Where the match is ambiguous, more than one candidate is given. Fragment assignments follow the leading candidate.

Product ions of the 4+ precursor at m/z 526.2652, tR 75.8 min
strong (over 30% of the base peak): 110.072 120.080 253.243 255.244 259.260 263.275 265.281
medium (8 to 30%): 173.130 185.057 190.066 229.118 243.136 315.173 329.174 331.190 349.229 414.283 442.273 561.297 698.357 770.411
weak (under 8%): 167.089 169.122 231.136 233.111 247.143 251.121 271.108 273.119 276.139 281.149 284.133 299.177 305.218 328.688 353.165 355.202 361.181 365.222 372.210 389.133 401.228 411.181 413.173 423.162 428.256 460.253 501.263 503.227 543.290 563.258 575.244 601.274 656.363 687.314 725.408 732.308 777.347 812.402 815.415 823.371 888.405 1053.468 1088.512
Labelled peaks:
361.181	y3 +ADR
460.253	y4 +V
561.297	y5 +T
281.149	y5++
698.357	y6 +H
812.402	y7 +N
1088.512	y9 +FE
442.273	b1 +(+304.21)-H
656.363	b3 +VD
328.688	b3++
770.411	b4 +N
273.119	y2-NH3
543.290	y5-H2O
601.274	y10-H2O++
414.283	a1
110.072	immonium H
120.080	immonium F
Call: (+304.21)-HVDNIMFENHTVADR (near certain, 99%)
Formula: C84[13C]7H141N25[15N]2O28S
Theoretical neutral mass: 2101.0336 Da
Error: -0.9 ppm
Bond coverage: 9 of 14
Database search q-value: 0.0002
Neutral mass: 2101.032 Da

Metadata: Species of origin: Cricetulus griseus. Experimental condition: run type: fraction series; strain: CHO-K1 GS; material: cells; extract: tryptic peptides, high pH reversed-phase fraction; fraction: fraction 2. Digested with trypsin. The mass spectrometer was timsTOF Pro.